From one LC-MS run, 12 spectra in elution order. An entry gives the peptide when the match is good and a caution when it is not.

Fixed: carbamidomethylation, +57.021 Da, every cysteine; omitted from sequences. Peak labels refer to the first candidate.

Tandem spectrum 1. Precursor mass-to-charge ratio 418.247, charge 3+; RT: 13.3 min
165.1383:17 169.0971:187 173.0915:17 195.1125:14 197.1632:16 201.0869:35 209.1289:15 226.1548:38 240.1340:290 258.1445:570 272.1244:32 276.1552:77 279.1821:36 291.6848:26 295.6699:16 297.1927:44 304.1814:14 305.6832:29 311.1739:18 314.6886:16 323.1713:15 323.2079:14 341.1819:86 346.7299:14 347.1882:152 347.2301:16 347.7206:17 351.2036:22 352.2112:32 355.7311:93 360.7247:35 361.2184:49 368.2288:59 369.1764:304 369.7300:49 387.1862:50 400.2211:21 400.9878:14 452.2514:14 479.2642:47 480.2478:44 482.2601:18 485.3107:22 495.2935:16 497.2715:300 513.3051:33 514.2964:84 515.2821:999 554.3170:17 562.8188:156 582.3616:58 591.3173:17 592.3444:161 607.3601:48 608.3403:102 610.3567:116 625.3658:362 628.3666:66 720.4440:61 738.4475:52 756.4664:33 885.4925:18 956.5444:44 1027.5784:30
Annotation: 625.37 is y5; 738.45 is y6; 369.73 is y6 2+; 515.28 is b5; 628.37 is b6; 497.27 is b9 2+; 607.36 is y5-H2O; 608.34 is y5-NH3; 304.18 is y5-H2O 2+; 720.44 is y6-H2O; 360.72 is y6-H2O 2+; 361.22 is y6-NH3 2+; 610.36 is b6-H2O; 479.26 is internal LHEV
Leading candidate: SNVTILHEVLK - 35%; alternatively KPAEKNLVPEK - 5%
The fragments do not clearly separate these candidates.

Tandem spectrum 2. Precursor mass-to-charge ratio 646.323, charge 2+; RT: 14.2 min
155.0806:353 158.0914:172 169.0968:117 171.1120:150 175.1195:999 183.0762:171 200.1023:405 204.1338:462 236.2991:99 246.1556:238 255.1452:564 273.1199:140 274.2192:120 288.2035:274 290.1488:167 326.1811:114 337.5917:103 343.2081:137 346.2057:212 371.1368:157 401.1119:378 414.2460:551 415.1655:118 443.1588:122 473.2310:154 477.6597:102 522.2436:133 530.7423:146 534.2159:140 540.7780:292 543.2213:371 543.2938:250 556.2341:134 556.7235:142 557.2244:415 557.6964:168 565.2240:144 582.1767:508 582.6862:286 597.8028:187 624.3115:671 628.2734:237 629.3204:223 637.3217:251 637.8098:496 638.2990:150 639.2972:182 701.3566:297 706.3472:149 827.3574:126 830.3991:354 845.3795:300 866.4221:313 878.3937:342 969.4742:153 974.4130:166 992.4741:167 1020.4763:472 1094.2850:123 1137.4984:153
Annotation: 175.12 is y1; 343.21 is y3; 414.25 is y4; 543.29 is y5; 701.36 is y7; 830.40 is y8; 878.39 is b8; 1020.48 is b10; 158.09 is y1-NH3; 255.15 is y2-NH3; 326.18 is y3-NH3; 969.47 is y9-NH3; 992.47 is a10; 637.32 is p-H2O 2+; 637.81 is p-NH3 2+
Leading candidate: TGFREGTEAAPR - 99%
Mods: none
Calculated monoisotopic mass: 1290.6317 Da
Matched intensity: 35%

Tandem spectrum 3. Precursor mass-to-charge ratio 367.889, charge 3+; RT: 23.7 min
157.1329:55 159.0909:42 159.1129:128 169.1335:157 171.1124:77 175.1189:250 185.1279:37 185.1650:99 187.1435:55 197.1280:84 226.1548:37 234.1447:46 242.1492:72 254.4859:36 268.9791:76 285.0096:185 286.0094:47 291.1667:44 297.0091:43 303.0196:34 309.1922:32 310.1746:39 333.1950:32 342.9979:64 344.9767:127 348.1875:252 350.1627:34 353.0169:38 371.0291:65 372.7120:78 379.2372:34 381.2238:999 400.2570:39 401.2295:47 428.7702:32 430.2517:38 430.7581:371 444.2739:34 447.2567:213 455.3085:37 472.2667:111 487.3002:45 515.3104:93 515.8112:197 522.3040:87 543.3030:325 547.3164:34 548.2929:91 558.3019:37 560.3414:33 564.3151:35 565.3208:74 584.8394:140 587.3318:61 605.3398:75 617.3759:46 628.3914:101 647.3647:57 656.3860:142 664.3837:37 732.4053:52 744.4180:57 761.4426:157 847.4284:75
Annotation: 175.12 is y1; 565.32 is y4; 664.38 is y5; 761.44 is y6; 381.22 is y6 2+; 430.76 is y7 2+; 487.30 is y8 2+; 515.81 is y9 2+; 242.15 is b3; 548.29 is y4-NH3; 647.36 is y5-NH3; 744.42 is y6-NH3; 372.71 is y6-NH3 2+; 587.33 is internal PVAYR
Leading candidate: AGIVPVAYRR - 90%
Mods: none
Calculated monoisotopic mass: 1100.6455 Da
Matched intensity: 40%
Looks chimeric with: RPFAAIVGGSK, charge 3, m/z 368.22; its peaks: 234.14 is y2; 291.17 is y3; 348.19 is y4; 401.23 is b3; 447.26 is y5; 472.27 is b4; 543.30 is b5; 560.34 is y6; 656.39 is b6

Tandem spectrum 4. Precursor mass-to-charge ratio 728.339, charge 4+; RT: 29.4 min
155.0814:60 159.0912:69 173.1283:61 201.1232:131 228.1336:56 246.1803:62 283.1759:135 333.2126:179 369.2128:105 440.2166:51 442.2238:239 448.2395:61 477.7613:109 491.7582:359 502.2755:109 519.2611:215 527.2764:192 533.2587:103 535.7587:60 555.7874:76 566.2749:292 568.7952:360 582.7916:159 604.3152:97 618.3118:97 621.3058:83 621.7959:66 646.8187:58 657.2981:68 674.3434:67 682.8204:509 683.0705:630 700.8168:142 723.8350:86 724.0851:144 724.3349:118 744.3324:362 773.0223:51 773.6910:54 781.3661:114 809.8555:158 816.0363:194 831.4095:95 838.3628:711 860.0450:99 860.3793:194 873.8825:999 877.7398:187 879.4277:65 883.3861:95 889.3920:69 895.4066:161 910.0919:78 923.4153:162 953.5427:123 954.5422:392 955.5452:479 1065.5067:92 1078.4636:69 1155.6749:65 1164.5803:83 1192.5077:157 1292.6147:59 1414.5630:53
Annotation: no assignments
Leading candidate: no confident match

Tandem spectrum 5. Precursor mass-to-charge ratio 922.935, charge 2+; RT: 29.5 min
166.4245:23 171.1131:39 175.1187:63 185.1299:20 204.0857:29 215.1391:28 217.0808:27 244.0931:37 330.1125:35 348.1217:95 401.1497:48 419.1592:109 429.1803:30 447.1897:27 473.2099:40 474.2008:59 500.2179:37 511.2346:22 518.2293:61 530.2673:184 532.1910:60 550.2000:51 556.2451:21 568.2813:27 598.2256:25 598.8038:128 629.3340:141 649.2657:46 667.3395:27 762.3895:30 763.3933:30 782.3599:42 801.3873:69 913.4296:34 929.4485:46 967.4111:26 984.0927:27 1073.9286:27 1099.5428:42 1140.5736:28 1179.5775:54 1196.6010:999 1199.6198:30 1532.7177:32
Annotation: 175.12 is y1; 530.27 is y5; 629.33 is y6; 801.39 is y8; 929.45 is y9; 1099.54 is y11; 1196.60 is y12; 598.80 is y12 2+; 419.16 is b4; 550.20 is b5; 649.27 is b6; 1179.58 is y12-NH3; 401.15 is b4-H2O; 532.19 is b5-H2O; 171.11 is internal GL; 217.08 is internal SE; 330.11 is internal MSE-H2O; 348.12 is internal MSE; 447.19 is internal SEMV
Leading candidate: AMSEMVPGLQGDVPSNGR - 99%
Mods: none
Calculated monoisotopic mass: 1843.8557 Da
Matched intensity: 74%

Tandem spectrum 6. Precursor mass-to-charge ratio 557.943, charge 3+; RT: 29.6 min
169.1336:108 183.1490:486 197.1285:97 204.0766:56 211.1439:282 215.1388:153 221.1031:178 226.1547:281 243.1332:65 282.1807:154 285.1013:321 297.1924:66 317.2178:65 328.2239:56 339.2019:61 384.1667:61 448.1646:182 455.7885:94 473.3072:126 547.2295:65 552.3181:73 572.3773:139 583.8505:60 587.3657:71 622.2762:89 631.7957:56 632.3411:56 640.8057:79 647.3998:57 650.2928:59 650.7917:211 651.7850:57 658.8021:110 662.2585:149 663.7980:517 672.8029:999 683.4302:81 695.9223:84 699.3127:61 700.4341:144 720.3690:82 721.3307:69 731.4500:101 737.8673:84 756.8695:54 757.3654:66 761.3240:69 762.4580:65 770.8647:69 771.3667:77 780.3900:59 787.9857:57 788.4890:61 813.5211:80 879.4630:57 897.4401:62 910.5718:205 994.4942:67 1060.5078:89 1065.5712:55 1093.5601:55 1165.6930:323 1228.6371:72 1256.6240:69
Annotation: no assignments
Leading candidate: unknown

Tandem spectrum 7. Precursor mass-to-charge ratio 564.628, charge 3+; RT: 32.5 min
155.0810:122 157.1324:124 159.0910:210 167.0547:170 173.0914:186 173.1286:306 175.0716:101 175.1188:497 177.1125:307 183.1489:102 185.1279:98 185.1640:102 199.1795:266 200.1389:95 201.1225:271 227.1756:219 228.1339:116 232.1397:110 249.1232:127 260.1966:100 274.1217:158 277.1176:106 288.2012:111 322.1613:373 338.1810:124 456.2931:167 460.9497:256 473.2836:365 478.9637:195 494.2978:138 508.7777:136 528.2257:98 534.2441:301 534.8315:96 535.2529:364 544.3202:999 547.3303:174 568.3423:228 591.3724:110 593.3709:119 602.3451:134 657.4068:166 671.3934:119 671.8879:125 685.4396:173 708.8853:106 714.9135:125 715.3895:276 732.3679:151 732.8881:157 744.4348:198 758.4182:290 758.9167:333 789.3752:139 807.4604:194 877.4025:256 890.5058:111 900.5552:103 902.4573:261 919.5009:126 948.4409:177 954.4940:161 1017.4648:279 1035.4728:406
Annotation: 175.12 is y1; 288.20 is y2; 473.28 is y4; 544.32 is y5; 657.41 is y6; 744.43 is y7; 277.12 is b2; 877.40 is b7; 948.44 is b8; 1035.47 is b9; 322.16 is b5-H2O 2+; 1017.46 is b9-H2O; 249.12 is a2
Leading candidate: FELRDTDASIANALR - 99%
Mods: none
Calculated monoisotopic mass: 1690.8638 Da
Matched intensity: 32%

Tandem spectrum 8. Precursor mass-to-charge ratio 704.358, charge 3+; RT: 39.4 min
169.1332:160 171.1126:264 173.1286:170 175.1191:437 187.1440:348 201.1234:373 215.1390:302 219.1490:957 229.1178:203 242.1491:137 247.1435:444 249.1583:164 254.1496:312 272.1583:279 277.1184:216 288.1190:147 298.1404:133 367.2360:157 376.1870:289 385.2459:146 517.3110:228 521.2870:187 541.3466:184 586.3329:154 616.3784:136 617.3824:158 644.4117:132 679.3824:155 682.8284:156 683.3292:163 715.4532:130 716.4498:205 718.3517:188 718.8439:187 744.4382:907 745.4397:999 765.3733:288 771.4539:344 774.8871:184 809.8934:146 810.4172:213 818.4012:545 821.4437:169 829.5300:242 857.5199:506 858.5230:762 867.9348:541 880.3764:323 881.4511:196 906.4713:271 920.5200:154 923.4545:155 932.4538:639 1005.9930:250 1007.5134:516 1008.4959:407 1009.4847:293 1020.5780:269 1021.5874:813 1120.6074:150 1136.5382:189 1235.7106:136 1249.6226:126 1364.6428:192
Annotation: no assignments
Leading candidate: not identified

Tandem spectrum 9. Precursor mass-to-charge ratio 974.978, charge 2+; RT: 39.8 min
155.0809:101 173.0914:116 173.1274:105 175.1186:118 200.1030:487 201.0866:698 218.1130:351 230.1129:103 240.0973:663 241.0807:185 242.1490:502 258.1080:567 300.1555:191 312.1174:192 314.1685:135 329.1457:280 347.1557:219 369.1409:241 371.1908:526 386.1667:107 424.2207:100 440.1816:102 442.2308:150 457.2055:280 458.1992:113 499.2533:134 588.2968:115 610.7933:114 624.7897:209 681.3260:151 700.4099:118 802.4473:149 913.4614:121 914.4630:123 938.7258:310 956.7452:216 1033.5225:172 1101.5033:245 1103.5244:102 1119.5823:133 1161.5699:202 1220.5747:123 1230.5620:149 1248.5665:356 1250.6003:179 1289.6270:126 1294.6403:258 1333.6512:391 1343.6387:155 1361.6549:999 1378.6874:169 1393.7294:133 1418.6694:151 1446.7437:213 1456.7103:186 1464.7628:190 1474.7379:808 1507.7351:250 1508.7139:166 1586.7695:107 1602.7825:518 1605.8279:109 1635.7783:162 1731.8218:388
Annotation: 218.11 is y2; 347.16 is y3; 588.30 is y5; 1119.58 is y9; 1250.60 is y10; 1378.69 is y11; 1507.74 is y12; 1635.78 is y13; 201.09 is b2; 314.17 is b3; 442.23 is b4; 1101.50 is b9; 1248.57 is b10; 624.79 is b10 2+; 1361.65 is b11; 681.33 is b11 2+; 1474.74 is b12; 1602.78 is b13; 1731.82 is b14; 200.10 is y2-H2O; 329.15 is y3-H2O; 457.21 is y4-H2O; 424.22 is b4-H2O; 1230.56 is b10-H2O; 1343.64 is b11-H2O; 1456.71 is b12-H2O; 173.09 is a2; 1220.57 is a10; 1333.65 is a11; 1446.74 is a12; 230.11 is internal QE-CO; 240.10 is internal QE-H2O; 242.15 is internal IQ; 258.11 is internal QE; 371.19 is internal IQE; 386.17 is internal QEQ; 499.25 is internal IQEQ
Leading candidate: EAIQEQMDRFILQEQA - 99%
Mods: none
Calculated monoisotopic mass: 1947.9360 Da
Matched intensity: 73%

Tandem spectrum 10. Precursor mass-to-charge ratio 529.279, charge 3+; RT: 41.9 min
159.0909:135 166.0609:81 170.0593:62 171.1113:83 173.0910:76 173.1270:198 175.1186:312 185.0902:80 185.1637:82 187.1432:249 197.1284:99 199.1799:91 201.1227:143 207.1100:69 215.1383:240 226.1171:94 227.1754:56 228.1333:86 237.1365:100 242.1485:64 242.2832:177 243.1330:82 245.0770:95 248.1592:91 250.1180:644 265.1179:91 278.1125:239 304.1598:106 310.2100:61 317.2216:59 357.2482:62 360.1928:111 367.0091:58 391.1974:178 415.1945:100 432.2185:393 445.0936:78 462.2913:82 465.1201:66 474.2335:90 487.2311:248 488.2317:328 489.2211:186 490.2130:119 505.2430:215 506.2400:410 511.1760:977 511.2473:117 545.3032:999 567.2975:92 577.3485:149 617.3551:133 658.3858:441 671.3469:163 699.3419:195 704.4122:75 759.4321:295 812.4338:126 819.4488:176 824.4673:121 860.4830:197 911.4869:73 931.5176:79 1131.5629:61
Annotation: 175.12 is y1; 304.16 is y2; 432.22 is y3; 545.30 is y4; 658.39 is y5; 759.43 is y6; 860.48 is y7; 931.52 is y8; 278.11 is b2; 391.20 is b3; 415.19 is y3-NH3; 474.23 is b4-H2O; 250.12 is a2
Leading candidate: NYITYATTLLQER - 99%
Mods: none
Calculated monoisotopic mass: 1584.8148 Da
Matched intensity: 36%

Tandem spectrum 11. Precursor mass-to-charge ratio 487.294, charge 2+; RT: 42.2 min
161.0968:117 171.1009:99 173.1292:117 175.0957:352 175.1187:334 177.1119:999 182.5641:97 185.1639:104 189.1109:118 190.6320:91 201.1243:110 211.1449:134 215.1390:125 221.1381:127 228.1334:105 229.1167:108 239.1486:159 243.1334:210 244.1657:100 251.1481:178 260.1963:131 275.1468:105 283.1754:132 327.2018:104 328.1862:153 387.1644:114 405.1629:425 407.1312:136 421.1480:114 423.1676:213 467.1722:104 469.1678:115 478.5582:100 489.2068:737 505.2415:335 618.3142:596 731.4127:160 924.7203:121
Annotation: no assignments
Leading candidate: not identified

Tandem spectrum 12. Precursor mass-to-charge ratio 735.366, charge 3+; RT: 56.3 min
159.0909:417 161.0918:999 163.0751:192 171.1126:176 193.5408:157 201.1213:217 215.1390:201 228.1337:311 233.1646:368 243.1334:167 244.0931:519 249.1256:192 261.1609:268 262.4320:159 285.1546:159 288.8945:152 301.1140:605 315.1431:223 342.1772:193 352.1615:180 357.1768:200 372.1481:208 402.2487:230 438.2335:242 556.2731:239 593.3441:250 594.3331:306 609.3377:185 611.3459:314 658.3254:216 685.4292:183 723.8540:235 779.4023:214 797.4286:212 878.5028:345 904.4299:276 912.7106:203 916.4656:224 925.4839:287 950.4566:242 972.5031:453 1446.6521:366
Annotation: 161.09 is y2; 285.15 is b3; 342.18 is b4; 611.35 is b7; 797.43 is b8; 925.48 is b9; 438.23 is b5-NH3; 593.34 is b7-H2O; 228.13 is internal GLG; 301.11 is internal NEG; 357.18 is internal LNE; 372.15 is internal NEGA; 159.09 is W immonium
Leading candidate: VGQGLGVWQFDQMLLNEGAAA - 90%
Mods: none
Calculated monoisotopic mass: 2203.0732 Da
Matched intensity: 38%

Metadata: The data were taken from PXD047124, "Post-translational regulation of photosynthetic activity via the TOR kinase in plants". Organism(s): Nicotiana benthamiana. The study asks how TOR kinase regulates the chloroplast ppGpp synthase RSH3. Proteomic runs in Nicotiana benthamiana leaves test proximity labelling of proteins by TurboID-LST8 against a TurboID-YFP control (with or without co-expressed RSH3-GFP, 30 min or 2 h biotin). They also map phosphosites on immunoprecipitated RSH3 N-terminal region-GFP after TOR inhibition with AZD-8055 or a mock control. The sample: material: leaf. The digest was prepared with trypsin. Fragmentation by HCD; spectra measured on Q Exactive.